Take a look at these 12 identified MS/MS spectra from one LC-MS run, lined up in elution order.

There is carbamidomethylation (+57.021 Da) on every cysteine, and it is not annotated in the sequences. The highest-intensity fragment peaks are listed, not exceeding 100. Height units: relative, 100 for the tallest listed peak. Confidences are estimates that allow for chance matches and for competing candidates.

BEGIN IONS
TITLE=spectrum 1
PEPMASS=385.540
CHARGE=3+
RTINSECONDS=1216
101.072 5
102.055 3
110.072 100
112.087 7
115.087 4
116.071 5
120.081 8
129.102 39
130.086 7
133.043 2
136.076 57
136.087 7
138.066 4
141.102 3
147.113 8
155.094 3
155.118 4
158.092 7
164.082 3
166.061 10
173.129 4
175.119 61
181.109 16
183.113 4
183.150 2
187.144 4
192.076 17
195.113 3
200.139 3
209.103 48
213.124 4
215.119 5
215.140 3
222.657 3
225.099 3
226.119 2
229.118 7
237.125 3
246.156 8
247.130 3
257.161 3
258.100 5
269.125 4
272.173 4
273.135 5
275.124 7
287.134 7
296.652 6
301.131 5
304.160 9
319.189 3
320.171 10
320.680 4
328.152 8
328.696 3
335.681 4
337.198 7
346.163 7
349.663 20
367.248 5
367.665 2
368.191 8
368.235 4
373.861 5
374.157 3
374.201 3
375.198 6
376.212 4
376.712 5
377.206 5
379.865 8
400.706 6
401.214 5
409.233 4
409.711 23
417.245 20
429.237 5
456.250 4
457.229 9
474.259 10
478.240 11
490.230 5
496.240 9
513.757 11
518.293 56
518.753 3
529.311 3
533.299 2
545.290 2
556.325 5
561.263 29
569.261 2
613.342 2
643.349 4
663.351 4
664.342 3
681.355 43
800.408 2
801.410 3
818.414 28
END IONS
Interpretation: KAHHYTIER, confident, 99%
Cleavages seen: 8 of 8
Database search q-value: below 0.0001
From protein: Tyrosine-protein kinase SYK (Syk, P48025)
Location: 59-67
Annotated peaks: 110.07 (imm. H), 175.12 (y(1)), 136.08 (imm. Y), 518.29 (y(4)), 209.10 (int AH), 681.36 (y(5)), 818.41 (y(6)), 409.71 (y(6)²⁺), 417.25 (y(3)), 181.11 (int AH-CO), 478.24 (y(7)²⁺), 513.76 (y(8)²⁺), 474.26 (b(4)), 320.17 (b(3)-NH3), 304.16 (y(2)), 457.23 (b(4)-NH3), 379.87 (precursor-NH3³⁺), 158.09 (y(1)-NH3), 229.12 (b(4)-NH3²⁺), 287.13 (y(2)-NH3), 112.09 (imm. R-NH3), 275.12 (int HH), 346.16 (int AHH), 337.20 (b(3)), 400.71 (y(6)-H2O²⁺), 273.14 (int HY-CO), 301.13 (int HY), 183.11 (b(2)-NH3), 187.14 (int TI-CO), 663.35 (y(5)-H2O), 456.25 (b(4)-H2O), 319.19 (b(3)-H2O), 215.14 (int TI), 102.06 (imm. E), 247.13 (int HH-CO), 200.14 (b(2)), 800.41 (y(6)-H2O)

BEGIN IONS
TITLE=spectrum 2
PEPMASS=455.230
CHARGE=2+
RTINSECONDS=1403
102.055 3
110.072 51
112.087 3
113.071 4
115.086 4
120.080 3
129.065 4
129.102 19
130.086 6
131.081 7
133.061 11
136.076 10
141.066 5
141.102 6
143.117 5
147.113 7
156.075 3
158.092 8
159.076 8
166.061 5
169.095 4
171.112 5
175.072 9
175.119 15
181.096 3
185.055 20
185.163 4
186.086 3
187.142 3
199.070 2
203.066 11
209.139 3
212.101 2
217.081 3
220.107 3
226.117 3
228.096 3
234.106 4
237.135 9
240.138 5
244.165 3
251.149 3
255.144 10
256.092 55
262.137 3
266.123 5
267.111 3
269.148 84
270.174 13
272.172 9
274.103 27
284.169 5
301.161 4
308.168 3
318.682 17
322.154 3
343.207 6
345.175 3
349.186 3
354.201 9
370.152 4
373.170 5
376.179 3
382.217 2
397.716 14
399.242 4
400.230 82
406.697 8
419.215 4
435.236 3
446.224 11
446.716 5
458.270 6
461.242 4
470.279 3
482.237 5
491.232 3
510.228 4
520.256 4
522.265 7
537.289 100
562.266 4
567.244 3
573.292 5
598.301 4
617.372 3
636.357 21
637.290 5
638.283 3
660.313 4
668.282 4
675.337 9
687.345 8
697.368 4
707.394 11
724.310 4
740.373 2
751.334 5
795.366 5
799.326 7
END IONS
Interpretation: VHESGGAPR, fairly confident, 90%
Cleavages seen: 5 of 8
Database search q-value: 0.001
From protein: Serine/threonine-protein kinase LMTK3 (Lmtk3, Q5XJV6)
Location: 1066-1074
Annotated peaks: 400.23 (y(4)), 256.09 (int ESG-H2O), 110.07 (imm. H), 274.10 (int ESG), 175.12 (y(1)), 446.22 (precursor-H2O²⁺), 255.14 (y(2)-NH3), 237.14 (b(2)), 272.17 (y(2)), 158.09 (y(1)-NH3), 343.21 (y(3)), 446.72 (precursor-NH3²⁺), 482.24 (a(5)), 510.23 (b(5)), 638.28 (b(7)), 226.12 (int GAP), 186.09 (int GGA), 102.06 (imm. E), 112.09 (imm. R-NH3), 209.14 (a(2)), 567.24 (b(6)), 382.22 (y(4)-H2O)

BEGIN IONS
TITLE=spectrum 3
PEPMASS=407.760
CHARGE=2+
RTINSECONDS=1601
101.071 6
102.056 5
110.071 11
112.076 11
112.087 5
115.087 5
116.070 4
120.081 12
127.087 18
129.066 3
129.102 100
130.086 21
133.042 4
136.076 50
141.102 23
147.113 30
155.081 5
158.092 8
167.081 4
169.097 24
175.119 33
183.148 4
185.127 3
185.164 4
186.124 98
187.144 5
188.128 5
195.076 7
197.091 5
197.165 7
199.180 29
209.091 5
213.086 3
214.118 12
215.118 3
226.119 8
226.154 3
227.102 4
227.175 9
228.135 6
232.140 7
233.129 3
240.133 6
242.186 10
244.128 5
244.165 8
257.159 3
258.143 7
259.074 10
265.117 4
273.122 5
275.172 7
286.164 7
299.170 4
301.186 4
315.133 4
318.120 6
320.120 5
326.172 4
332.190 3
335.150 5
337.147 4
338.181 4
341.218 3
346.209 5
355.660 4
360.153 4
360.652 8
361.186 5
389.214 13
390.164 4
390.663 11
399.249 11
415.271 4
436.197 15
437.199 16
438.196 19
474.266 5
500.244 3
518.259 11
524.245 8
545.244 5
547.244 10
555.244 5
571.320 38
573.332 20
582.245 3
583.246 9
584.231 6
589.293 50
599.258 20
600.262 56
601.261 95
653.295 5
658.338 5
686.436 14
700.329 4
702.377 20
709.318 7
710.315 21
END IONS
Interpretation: KLNLAQK, fairly confident, 90%
Cleavages seen: 4 of 6
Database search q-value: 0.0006
From protein: NEDD8 ultimate buster 1 (Nub1, P54729)
Location: 305-311
Annotated peaks: 129.10 (y(1)-H2O), 147.11 (y(1)), 130.09 (y(1)-NH3), 573.33 (y(5)), 399.25 (precursor-NH3²⁺), 242.19 (b(2)), 275.17 (y(2)), 258.14 (y(2)-NH3), 101.07 (imm. Q), 346.21 (y(3)), 257.16 (y(2)-H2O), 226.15 (b(4)-H2O²⁺)

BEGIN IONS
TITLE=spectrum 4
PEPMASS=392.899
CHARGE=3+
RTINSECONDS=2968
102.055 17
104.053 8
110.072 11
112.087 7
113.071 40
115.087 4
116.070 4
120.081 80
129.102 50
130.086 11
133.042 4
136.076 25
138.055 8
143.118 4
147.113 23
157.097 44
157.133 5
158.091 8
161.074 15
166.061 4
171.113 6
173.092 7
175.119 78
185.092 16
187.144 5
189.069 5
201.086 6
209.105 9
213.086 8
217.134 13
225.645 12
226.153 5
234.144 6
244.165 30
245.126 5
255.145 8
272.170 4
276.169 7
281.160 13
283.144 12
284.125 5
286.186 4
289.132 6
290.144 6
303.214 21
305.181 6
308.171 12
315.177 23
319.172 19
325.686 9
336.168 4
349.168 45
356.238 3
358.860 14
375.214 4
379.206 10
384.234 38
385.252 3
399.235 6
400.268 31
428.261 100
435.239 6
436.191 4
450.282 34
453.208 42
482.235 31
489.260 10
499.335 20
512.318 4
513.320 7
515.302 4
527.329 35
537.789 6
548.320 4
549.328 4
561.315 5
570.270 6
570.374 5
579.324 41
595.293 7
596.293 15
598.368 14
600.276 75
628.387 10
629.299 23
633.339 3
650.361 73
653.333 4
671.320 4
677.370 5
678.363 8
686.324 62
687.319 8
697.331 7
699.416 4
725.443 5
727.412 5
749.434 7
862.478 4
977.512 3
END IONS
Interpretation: RGTLVAEFKR, confident, 99%
Cleavages seen: 7 of 9
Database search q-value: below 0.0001
From protein: T-cell surface antigen CD2 (Cd2, P08920)
Location: 57-66
Annotated peaks: 428.26 (b(4)), 120.08 (imm. F), 175.12 (y(1)), 650.36 (y(5)), 579.32 (y(4)), 527.33 (b(5)), 450.28 (y(3)), 400.27 (a(4)), 315.18 (b(3)), 303.21 (y(2)), 499.34 (a(5)), 102.06 (imm. E), 598.37 (b(6)), 217.13 (y(3)-NH3²⁺), 281.16 (y(4)-H2O²⁺), 225.65 (y(3)²⁺), 325.69 (y(5)²⁺), 158.09 (b(3)²⁺), 112.09 (imm. R-NH3), 749.43 (y(6)), 570.37 (a(6)), 727.41 (b(7)), 561.32 (y(4)-H2O), 286.19 (y(2)-NH3), 699.42 (a(7)), 633.34 (y(5)-NH3)
Likely interfering peptide: VGFYGSR (2+, m/z 393.20): 157.10 (b(2)), 319.17 (y(3)), 482.24 (y(4)), 629.30 (y(5)), 686.32 (y(6))

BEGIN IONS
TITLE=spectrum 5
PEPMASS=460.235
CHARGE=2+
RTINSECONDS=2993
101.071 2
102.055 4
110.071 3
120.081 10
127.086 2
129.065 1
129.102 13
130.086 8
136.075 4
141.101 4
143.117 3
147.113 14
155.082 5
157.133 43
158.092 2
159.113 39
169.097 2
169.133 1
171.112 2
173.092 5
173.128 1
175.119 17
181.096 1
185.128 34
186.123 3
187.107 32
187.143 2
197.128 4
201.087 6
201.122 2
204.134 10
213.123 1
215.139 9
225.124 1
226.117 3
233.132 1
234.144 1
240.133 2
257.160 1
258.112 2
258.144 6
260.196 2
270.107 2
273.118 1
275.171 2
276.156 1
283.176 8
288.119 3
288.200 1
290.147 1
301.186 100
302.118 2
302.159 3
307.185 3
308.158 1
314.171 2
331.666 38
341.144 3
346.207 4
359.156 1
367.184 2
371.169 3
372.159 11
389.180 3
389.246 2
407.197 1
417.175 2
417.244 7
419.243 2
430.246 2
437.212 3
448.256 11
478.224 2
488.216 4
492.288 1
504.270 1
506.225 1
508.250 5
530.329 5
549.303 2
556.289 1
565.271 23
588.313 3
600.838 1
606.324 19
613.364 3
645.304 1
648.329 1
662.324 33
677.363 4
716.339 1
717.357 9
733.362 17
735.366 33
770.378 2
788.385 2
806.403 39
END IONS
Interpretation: SVAPGAFDR, confident, 99%
Cleavages seen: 7 of 8
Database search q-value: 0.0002
From protein: Platelet glycoprotein V (Gp5, O08742)
Location: 232-240
Annotated peaks: 159.11 (a(2)), 331.67 (y(6)²⁺), 662.32 (y(6)), 187.11 (b(2)), 565.27 (y(5)), 733.36 (y(7)), 175.12 (y(1)), 120.08 (imm. F), 258.14 (b(3)), 508.25 (y(4)), 488.22 (int PGAFD), 437.21 (y(3)), 226.12 (int APG), 367.18 (y(7)²⁺), 169.10 (b(2)-H2O), 240.13 (b(3)-H2O), 158.09 (y(1)-NH3), 273.12 (y(2)-NH3), 716.34 (y(7)-NH3), 290.15 (y(2)), 645.30 (y(6)-NH3)

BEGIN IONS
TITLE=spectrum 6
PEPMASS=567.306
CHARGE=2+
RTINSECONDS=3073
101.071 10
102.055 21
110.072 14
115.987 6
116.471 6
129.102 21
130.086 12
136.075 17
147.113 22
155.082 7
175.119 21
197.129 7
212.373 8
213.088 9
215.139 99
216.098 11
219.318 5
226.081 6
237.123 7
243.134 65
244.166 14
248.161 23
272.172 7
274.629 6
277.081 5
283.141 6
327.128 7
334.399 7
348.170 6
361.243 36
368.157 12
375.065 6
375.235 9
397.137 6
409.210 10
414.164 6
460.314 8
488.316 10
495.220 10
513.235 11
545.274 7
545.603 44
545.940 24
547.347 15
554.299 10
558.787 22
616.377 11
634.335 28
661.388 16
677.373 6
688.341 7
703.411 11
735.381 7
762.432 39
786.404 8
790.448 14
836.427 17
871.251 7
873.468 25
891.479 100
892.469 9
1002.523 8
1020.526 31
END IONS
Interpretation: LEETNSVLTK, confident, 99%
Cleavages seen: 9 of 9
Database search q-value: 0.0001
From protein: Rho-associated protein kinase 1 (Rock1, P70335)
Location: 941-950
Annotated peaks: 891.48 (y(8)), 215.14 (a(2)), 243.13 (b(2)), 762.43 (y(7)), 361.24 (y(3)), 1020.53 (y(9)), 873.47 (y(8)-H2O), 248.16 (y(2)), 558.79 (precursor-NH3²⁺), 147.11 (y(1)), 102.06 (imm. E), 129.10 (y(1)-H2O), 661.39 (y(6)), 547.35 (y(5)), 130.09 (y(1)-NH3), 216.10 (int TN), 460.31 (y(4))
Likely interfering peptide: QDTSSQLSLR (2+, m/z 567.79): 175.12 (y(1)), 375.24 (y(3)), 488.32 (y(4)), 616.38 (y(5)), 703.41 (y(6)), 790.45 (y(7))

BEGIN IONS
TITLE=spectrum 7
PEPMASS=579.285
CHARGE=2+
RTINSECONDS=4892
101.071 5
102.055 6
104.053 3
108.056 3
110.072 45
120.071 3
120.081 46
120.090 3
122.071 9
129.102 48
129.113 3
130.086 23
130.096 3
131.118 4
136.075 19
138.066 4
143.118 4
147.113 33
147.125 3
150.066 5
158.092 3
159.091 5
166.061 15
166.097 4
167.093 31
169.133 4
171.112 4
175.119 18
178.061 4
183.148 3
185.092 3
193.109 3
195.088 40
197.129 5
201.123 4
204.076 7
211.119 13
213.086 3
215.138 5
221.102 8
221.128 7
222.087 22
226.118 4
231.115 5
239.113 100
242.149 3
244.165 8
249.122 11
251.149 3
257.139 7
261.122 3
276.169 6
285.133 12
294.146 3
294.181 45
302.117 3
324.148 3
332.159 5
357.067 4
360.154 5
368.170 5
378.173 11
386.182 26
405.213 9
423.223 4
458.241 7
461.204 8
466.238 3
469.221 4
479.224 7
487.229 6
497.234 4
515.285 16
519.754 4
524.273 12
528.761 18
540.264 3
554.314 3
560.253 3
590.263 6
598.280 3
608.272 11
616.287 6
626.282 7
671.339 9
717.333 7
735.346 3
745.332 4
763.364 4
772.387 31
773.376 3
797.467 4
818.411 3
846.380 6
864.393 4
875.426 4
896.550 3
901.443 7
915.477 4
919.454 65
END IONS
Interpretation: THFTFTEFK, confident, 99%
Cleavages seen: 8 of 8
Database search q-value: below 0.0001
From protein: Integrin alpha-D (Itgad, Q3V0T4)
Location: 207-215
Annotated peaks: 239.11 (b(2)), 919.45 (y(7)), 129.10 (y(1)-H2O), 120.08 (imm. F), 110.07 (imm. H), 294.18 (y(2)), 147.11 (y(1)), 772.39 (y(6)), 386.18 (b(3)), 130.09 (y(1)-NH3), 528.76 (y(8)²⁺), 211.12 (a(2)), 285.13 (int HF), 524.27 (y(4)), 249.12 (int FT), 405.21 (y(3)-H2O), 671.34 (y(5)), 221.10 (b(2)-H2O), 717.33 (b(6)-H2O), 257.14 (int HF-CO), 901.44 (y(7)-H2O), 221.13 (int FT-CO), 102.06 (imm. E), 487.23 (b(4)), 846.38 (b(7)-H2O), 616.29 (b(5)-H2O), 276.17 (y(2)-H2O), 231.12 (int FT-H2O), 519.75 (y(8)-H2O²⁺), 864.39 (b(7)), 469.22 (b(4)-H2O), 423.22 (y(3)), 735.35 (b(6))

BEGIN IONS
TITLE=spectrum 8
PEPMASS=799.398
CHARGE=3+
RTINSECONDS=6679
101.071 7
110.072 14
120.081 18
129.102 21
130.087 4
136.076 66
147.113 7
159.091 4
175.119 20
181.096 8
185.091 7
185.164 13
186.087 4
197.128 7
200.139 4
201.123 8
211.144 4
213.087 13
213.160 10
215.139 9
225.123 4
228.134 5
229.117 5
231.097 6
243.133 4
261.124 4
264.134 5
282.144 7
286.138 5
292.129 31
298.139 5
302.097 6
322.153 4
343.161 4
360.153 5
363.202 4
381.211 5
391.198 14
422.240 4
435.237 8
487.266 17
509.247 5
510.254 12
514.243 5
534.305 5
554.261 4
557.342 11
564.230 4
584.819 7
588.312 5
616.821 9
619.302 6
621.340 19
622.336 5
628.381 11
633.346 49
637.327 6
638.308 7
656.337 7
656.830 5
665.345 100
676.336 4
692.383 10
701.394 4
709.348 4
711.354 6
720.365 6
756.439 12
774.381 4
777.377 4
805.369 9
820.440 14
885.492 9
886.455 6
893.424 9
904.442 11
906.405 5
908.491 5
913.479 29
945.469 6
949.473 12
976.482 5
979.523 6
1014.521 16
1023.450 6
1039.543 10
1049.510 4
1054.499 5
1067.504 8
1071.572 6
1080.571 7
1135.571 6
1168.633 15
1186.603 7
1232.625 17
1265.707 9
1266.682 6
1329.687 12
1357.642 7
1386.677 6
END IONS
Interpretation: YQVLDGEVYPPSVEQASVLM(ox)R, confident, 99%
Cleavages seen: 17 of 20
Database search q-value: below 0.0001
From protein: Prostaglandin G/H synthase 1 (Ptgs1, P22437)
Location: 256-276
Annotated peaks: 665.35 (y(12)²⁺), 136.08 (imm. Y), 633.35 (y(12)-CH4SO²⁺), 292.13 (b(2)), 175.12 (y(1)), 621.34 (y(5)), 1232.63 (y(11)), 1168.63 (y(11)-CH4SO), 391.20 (b(3)), 820.44 (y(7)), 185.16 (int VL-CO), 510.25 (int PPSVE), 949.47 (y(8)), 756.44 (y(7)-CH4SO), 1329.69 (y(12)), 557.34 (y(5)-CH4SO), 628.38 (y(6)-CH4SO), 904.44 (b(8)), 692.38 (y(6)), 213.16 (int VL), 616.82 (y(11)²⁺), 805.37 (b(7)), 1067.50 (b(9)), 201.12 (int LD-CO), 435.24 (y(3)), 101.07 (imm. Q), 185.09 (int PS), 584.82 (y(11)-CH4SO²⁺), 656.34 (y(12)-H2O²⁺), 282.14 (int PPS), 619.30 (b(5)), 302.10 (int DGE), 1135.57 (y(10)), 1071.57 (y(10)-CH4SO), 534.31 (y(4)), 286.14 (int LDG), 656.83 (y(12)-NH3²⁺), 228.13 (int QV), 264.13 (a(2)), 229.12 (int LD), 381.21 (int PPSV), 1049.51 (b(9)-H2O), 261.12 (int YP), 676.34 (b(6)), 777.38 (a(7)), 363.20 (a(3)), 200.14 (int QV-CO), 322.15 (y(2))

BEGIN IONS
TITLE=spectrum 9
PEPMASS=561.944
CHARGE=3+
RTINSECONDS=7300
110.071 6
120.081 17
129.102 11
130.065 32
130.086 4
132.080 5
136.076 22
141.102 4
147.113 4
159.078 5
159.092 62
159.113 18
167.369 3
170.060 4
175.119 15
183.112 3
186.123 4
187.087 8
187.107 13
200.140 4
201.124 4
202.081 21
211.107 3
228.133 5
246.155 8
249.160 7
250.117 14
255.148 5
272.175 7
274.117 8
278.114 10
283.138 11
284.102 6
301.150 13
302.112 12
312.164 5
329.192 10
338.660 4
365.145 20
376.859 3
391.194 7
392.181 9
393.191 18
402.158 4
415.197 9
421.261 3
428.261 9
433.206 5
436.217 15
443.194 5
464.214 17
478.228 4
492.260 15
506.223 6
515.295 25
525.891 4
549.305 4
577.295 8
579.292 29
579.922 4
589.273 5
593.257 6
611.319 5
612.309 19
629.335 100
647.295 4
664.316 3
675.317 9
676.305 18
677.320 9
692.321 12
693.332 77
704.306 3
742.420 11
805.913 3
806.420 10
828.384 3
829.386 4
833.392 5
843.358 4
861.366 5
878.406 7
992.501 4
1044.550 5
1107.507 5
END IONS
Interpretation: VSNYIDWINSVM(ox)AR, confident, 99%
Cleavages seen: 12 of 13
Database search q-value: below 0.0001
From protein: Chymotrypsin-like elastase family member 2A (Cela2a, P05208)
Location: 257-270
Annotated peaks: 629.34 (y(6)-CH4SO), 693.33 (y(6)), 159.09 (imm. W), 579.29 (y(5)), 515.30 (y(5)-CH4SO), 136.08 (imm. Y), 202.08 (int SN), 365.15 (int SNY), 159.11 (a(2)), 676.31 (y(6)-NH3), 393.19 (y(3)), 464.21 (b(4)), 492.26 (y(4)), 175.12 (y(1)), 436.22 (a(4)), 250.12 (int NY-CO), 301.15 (b(3)), 187.11 (b(2)), 692.32 (b(6)), 302.11 (int DW), 742.42 (y(7)-CH4SO), 283.14 (b(3)-H2O), 329.19 (y(3)-CH4SO), 806.42 (y(7)), 278.11 (int NY), 428.26 (y(4)-CH4SO), 415.20 (int IDW), 392.18 (int YID), 675.32 (y(6)-H2O), 577.30 (b(5)), 274.12 (int DW-CO), 246.16 (y(2)), 391.19 (int NYI), 878.41 (b(7)), 506.22 (int NYID), 1107.51 (y(9)), 228.13 (int IN), 861.37 (b(7)-NH3), 478.23 (int SNYI), 549.31 (a(5)), 200.14 (int IN-CO), 338.66 (y(6)-NH3²⁺), 992.50 (y(8))

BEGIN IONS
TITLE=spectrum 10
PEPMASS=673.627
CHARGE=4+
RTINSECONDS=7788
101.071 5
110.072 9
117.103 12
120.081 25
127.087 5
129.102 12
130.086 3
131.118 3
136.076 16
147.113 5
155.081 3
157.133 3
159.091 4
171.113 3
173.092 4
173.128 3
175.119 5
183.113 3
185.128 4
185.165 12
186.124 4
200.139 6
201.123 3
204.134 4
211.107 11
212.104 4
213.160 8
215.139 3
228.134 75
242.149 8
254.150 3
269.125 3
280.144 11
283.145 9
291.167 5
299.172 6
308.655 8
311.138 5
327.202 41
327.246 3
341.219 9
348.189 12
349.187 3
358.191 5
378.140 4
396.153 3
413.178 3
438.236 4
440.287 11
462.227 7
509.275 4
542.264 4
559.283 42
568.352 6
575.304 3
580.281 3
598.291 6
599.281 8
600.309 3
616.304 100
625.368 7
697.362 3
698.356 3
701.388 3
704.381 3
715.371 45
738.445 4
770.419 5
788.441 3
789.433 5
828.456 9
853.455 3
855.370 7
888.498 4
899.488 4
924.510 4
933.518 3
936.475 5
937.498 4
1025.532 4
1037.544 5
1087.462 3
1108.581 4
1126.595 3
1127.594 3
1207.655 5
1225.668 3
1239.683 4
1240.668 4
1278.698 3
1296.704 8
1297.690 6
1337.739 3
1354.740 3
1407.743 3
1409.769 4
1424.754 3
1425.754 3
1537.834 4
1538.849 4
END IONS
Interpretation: VQVLQGLTFTLHPGTVTALVGPNGSGK, confident, 99%
Cleavages seen: 19 of 26
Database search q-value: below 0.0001
From protein: Antigen peptide transporter 1 (Tap1, P21958)
Location: 494-520
Annotated peaks: 616.30 (y(7)), 228.13 (b(2)), 715.37 (y(8)), 559.28 (y(6)), 327.20 (b(3)), 120.08 (imm. F), 348.19 (y(4)), 185.17 (int VL-CO), 129.10 (y(1)-H2O), 280.14 (y(6)²⁺), 211.11 (b(2)-NH3), 440.29 (b(4)), 828.46 (y(9)), 341.22 (int QVL), 110.07 (imm. H), 242.15 (int LQ), 213.16 (int VL), 308.66 (y(7)²⁺), 1296.70 (y(26)²⁺), 599.28 (y(7)-NH3), 625.37 (b(6)), 462.23 (y(5)), 568.35 (b(5)), 299.17 (int LQG), 200.14 (a(2)), 598.29 (y(7)-H2O), 127.09 (int PG-CO), 358.19 (y(8)²⁺), 101.07 (imm. Q), 291.17 (y(3)), 147.11 (y(1)), 185.13 (int AL), 542.26 (y(6)-NH3), 899.49 (y(10)), 186.12 (y(2)-H2O), 1240.67 (y(14)-NH3), 173.09 (int TA), 1239.68 (y(14)-H2O), 738.45 (b(7)), 212.10 (int PN), 204.13 (y(2)), 1025.53 (y(21)-NH3²⁺), 888.50 (b(17)-NH3²⁺), 1354.74 (y(15)), 157.13 (int AL-CO), 155.08 (int PG), 173.13 (int TV-CO), 183.11 (int TV-H2O), 1126.60 (y(23)²⁺), 171.11 (int GL), 1337.74 (b(12)), 697.36 (y(8)-H2O), 130.09 (y(1)-NH3), 254.15 (int VGP), 201.12 (int TV), 853.46 (y(18)²⁺), 215.14 (int LT), 413.18 (int PNGSG), 698.36 (y(8)-NH3), 269.13 (int GPN), 788.44 (b(15)-NH3²⁺), 349.19 (y(8)-H2O²⁺)

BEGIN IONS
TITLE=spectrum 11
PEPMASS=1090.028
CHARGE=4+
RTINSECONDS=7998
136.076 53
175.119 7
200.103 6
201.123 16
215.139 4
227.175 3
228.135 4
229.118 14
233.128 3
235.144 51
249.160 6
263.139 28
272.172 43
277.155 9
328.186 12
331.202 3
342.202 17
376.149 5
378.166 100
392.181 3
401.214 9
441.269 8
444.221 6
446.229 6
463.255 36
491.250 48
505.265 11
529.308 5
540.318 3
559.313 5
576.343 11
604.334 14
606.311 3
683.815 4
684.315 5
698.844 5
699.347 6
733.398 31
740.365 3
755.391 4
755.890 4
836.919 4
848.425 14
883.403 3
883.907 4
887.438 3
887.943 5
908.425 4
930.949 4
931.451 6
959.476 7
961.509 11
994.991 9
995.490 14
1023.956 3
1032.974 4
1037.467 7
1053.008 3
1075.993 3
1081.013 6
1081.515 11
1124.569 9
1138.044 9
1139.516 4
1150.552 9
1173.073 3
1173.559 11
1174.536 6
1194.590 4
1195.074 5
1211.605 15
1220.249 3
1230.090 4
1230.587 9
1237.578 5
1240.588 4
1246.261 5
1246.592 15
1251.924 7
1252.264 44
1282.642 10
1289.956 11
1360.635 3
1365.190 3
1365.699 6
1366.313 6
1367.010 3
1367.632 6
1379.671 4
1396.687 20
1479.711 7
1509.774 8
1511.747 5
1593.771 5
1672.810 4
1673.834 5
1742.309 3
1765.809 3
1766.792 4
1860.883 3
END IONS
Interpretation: YVDILPYDYNRVELSEINGDAGSTYINASYIDGFKEPR, confident, 99%
Cleavages seen: 23 of 37
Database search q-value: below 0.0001
From protein: Receptor-type tyrosine-protein phosphatase C (Ptprc, P06800)
Location: 672-709
Annotated peaks: 378.17 (b(3)), 136.08 (imm. Y), 235.14 (a(2)), 491.25 (b(4)), 272.17 (y(2)), 463.26 (a(4)), 733.40 (y(6)), 263.14 (b(2)), 1396.69 (y(12)), 342.20 (int DIL), 201.12 (int LS), 1211.61 (y(10)), 229.12 (int DI), 995.49 (y(18)²⁺ 13C), 604.33 (b(5)), 848.43 (y(7)), 328.19 (int VDI), 961.51 (y(8)), 1081.52 (y(20)²⁺ 13C), 576.34 (a(5)), 1282.64 (y(11)), 277.16 (int YI), 1138.04 (y(21)²⁺), 1124.57 (y(9)), 401.21 (y(3)), 994.99 (y(18)²⁺), 1509.77 (y(13)), 441.27 (int VDIL), 959.48 (y(17)²⁺), 1251.92 (y(33)³⁺), 175.12 (y(1)), 249.16 (int YI-CO), 699.35 (y(12)²⁺ 13C), 1081.01 (y(20)²⁺), 1511.75 (b(12)), 376.15 (int PYD), 529.31 (y(4)), 887.94 (y(15)²⁺ 13C), 698.84 (y(12)²⁺), 755.89 (y(13)²⁺ 13C), 755.39 (y(13)²⁺), 228.14 (int IN), 836.92 (y(14)²⁺), 1240.59 (b(22)-NH3²⁺), 1379.67 (y(12)-NH3), 227.18 (int IL), 392.18 (int YID), 887.44 (y(15)²⁺), 606.31 (y(10)²⁺)

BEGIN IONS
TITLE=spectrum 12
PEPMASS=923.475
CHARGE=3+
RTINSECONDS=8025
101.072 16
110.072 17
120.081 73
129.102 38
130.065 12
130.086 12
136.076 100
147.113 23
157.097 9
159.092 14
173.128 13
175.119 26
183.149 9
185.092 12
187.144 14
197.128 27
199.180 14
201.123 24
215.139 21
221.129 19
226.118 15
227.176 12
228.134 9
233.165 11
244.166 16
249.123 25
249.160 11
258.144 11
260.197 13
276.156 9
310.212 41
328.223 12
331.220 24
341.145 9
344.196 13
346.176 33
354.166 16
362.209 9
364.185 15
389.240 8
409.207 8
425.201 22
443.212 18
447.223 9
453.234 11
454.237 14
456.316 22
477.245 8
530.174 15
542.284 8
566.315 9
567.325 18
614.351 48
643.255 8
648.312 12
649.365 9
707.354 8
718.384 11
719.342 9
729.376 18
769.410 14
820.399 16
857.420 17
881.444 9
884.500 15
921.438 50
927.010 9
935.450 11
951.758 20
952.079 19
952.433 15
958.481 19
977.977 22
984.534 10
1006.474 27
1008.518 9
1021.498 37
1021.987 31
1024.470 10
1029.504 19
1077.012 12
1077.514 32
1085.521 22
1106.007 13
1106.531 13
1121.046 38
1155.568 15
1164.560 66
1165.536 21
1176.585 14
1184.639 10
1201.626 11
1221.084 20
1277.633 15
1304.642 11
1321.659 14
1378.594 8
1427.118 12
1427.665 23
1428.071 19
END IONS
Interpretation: LTLLSAQSLGASSMASGQIEVFMDRR, fairly confident, 90%
Cleavages seen: 11 of 25
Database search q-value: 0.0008
From protein: Alpha-mannosidase 2 (Man2a1, P27046)
Location: 933-958
Annotated peaks: 120.08 (imm. F), 1164.56 (y(22)²⁺), 921.44 (y(17)²⁺), 310.21 (b(3)-H2O), 1121.05 (y(21)²⁺), 1021.50 (y(19)²⁺), 197.13 (b(2)-H2O), 175.12 (y(1)), 331.22 (y(2)), 1085.52 (y(20)²⁺), 977.98 (y(18)²⁺), 215.14 (b(2)), 1221.08 (y(23)²⁺), 857.42 (y(15)²⁺), 101.07 (imm. Q), 354.17 (y(5)-NH3²⁺), 1155.57 (y(22)-H2O²⁺), 1277.63 (y(24)²⁺), 1176.59 (y(9)-NH3), 187.14 (a(2)), 328.22 (b(3)), 1077.01 (y(20)-NH3²⁺), 935.45 (y(7)-NH3), 258.14 (int SLG)

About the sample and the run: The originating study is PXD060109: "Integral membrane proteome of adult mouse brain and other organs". Species of origin: Mus musculus. Sample details: genotype: wild type; material: spleen; extract: integral membrane fraction (carbonate-extracted); time: adult. Enzymatic digestion was performed using trypsin.